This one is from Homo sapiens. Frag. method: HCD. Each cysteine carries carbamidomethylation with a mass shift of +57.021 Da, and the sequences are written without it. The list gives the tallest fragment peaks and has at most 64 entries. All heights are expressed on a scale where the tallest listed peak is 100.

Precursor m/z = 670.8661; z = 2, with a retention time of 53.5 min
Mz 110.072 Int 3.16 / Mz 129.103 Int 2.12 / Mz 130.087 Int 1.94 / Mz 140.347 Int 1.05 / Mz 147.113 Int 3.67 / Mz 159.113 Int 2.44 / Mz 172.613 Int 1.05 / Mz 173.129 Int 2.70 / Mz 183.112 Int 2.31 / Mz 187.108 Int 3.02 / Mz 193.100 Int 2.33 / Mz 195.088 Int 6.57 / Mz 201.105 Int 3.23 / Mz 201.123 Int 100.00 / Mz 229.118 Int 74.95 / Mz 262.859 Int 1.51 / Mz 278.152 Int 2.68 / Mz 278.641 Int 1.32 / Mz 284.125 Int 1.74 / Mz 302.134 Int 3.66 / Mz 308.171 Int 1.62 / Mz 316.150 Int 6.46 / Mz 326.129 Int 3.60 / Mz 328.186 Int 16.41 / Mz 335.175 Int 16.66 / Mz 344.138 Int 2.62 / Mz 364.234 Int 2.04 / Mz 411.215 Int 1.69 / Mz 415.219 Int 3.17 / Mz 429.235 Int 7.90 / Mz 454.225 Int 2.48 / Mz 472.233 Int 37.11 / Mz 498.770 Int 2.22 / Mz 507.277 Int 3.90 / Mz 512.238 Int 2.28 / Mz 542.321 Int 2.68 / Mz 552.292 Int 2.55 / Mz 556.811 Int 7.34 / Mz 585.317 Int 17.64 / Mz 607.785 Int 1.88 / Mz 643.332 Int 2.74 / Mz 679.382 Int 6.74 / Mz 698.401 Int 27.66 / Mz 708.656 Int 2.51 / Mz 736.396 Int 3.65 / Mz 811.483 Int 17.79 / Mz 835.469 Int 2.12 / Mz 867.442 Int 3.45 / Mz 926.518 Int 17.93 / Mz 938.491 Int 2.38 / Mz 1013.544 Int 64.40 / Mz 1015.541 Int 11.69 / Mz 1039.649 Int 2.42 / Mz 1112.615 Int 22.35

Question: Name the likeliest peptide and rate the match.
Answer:
1. DLVSDILIHGMK (99%)

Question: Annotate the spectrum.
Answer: 110.07: immonium H; 129.10: y1-18; 130.09: y1-17; 147.11: y1; 159.11: int(VS-28); 187.11: int(VS); 195.09: int(HG); 201.12: a2; 229.12: b2; 278.15: y2; 284.13: int(VSD-18); 302.13: int(VSD); 308.17: int(IHG); 316.15: int(SDI); 326.13: int(HGM); 328.19: b3; 335.18: y3; 364.23: int(LIH); 415.22: b4; 429.24: int(SDIL); 454.23: y4-18; 472.23: y4; 507.28: y9^2+; 512.24: b5-18; 556.81: y10^2+; 585.32: y5; 643.33: b6; 698.40: y6; 811.48: y7; 926.52: y8; 1013.54: y9; 1112.62: y10